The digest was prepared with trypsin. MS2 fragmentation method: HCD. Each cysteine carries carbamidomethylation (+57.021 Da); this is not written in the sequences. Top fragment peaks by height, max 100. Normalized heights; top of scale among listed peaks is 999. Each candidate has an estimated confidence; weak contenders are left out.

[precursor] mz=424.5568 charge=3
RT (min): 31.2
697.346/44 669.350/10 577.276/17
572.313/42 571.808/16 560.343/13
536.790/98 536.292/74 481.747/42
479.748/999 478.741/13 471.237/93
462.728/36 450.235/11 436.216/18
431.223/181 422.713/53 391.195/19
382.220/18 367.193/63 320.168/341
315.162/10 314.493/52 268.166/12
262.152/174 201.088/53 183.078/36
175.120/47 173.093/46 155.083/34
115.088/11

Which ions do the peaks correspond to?
- 175.12: y1 +R
- 262.15: y2 +S
- 391.20: y3 +E
- 577.28: y4 +W
- 367.19: y5²⁺ +R
- 431.22: y6²⁺ +Q
- 479.75: y7²⁺ +P
- 320.17: y7³⁺
- 536.29: y8²⁺ +L
- 571.81: y9²⁺ +A
- 201.09: b2 +EA
- 422.71: y6-NH3²⁺
- 471.24: y7-NH3²⁺
- 183.08: b2-H2O
- 173.09: a2
- 382.22: internal PQR
- 697.35: internal PQRWE
- 536.79: y8²⁺ isotope

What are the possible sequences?
EALPQRWESR
P(correct): 0.99